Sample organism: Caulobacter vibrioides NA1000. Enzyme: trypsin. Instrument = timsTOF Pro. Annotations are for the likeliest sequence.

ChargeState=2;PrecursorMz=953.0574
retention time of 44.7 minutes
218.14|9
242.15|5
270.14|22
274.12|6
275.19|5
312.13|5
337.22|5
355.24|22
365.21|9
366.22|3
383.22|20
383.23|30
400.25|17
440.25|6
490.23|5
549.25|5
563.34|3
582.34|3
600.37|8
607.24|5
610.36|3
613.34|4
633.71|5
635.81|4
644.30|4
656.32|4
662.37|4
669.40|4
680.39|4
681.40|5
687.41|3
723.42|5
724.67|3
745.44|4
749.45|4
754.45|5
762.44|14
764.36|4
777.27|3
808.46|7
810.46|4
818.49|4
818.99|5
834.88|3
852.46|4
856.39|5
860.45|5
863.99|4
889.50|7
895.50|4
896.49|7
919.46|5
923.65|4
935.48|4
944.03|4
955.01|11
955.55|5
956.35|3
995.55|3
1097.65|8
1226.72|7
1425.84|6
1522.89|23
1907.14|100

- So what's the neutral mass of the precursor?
  Applying (m/z − 1.00728) × 2 yields 1904.100 Da.

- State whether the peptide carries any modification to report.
  None.

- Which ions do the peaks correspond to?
  400.25  y4
600.37  y6
687.41  y7
1097.65  y11
1425.84  y14
1522.89  y15
818.49  y16 2+
270.14  b3
383.23  b4
680.39  b7
808.46  b8
895.50  b9
669.40  y7-H2O
365.21  b4-H2O
242.15  a3
355.24  a4
944.03  prec-H2O 2+

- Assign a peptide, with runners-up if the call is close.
  TPALPTVQSPLLSSLPGVK
Chance of being right: 99%

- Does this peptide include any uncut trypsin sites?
  No site was missed.

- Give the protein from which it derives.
  Purine nucleoside phosphorylase (CCNA_00523, A0A0H3C4W1), residues 3 to 21.

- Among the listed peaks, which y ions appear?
  y4, y6, y7, y11, y14, y15 and y16.

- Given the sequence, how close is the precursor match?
  Calc. m/z 953.0564, error +1.0 ppm.